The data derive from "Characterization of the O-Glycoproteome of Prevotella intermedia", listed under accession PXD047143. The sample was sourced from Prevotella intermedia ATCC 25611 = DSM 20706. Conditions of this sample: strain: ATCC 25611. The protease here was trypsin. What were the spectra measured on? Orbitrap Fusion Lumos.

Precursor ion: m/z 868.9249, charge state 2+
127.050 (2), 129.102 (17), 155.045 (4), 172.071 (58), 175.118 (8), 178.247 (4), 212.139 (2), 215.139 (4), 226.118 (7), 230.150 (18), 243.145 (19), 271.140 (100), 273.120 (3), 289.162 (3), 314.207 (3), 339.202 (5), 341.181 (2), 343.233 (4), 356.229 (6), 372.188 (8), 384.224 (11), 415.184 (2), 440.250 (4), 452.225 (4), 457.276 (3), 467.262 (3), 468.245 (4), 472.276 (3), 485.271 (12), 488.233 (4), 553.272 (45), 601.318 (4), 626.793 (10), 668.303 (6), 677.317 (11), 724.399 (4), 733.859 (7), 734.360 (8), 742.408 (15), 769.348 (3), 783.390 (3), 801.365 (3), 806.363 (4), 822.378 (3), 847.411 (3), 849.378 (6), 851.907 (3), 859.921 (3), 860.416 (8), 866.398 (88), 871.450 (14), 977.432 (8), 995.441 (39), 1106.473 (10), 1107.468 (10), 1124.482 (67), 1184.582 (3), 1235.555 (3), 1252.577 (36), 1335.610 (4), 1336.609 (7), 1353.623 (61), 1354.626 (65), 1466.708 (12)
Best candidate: GNVITKEEPTDTYNR
How sure: firm, 99%
Modifications: none | Molecular formula: C73H117N21O28 | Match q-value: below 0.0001 | Protein match: Uncharacterized protein (CUB97_09355, A0A2M8MBF3) | Organism: Prevotella intermedia
Peak labels: b2-NH3 = 155.045, b2 = 172.071, y1 = 175.118, int. TK-H2O = 212.139, int. IT = 215.139, int. TK = 230.150, a3 = 243.145, b3 = 271.140, y2 = 289.162, int. VIT = 314.207, int. ITK = 343.233, a4 = 356.229, b4 = 384.224, int. PTDT = 415.184, y3 = 452.225, a5 = 457.276, b5-H2O = 467.262, b5-NH3 = 468.245, int. ITKE = 472.276, b5 = 485.271, int. TKEE = 488.233, y4 = 553.272, y10²⁺ = 626.793, y5 = 668.303, y11²⁺ = 677.317, b7-H2O = 724.399, y12²⁺ = 733.859, y12²⁺ M+1 = 734.360, b7 = 742.408, y6 = 769.348, y13²⁺ = 783.390, y7-NH3 = 849.378, precursor-H2O²⁺ = 859.921, precursor-NH3²⁺ = 860.416, y7 = 866.398, b8 = 871.450, y8-H2O = 977.432, y8 = 995.441, y9-H2O = 1106.473, y9-H2O M+1 = 1107.468, y9 = 1124.482, b11 = 1184.582, y10-NH3 = 1235.555, y10 = 1252.577, y11-H2O = 1335.610, y11-NH3 = 1336.609, y11 = 1353.623, y11 M+1 = 1354.626, y12 = 1466.708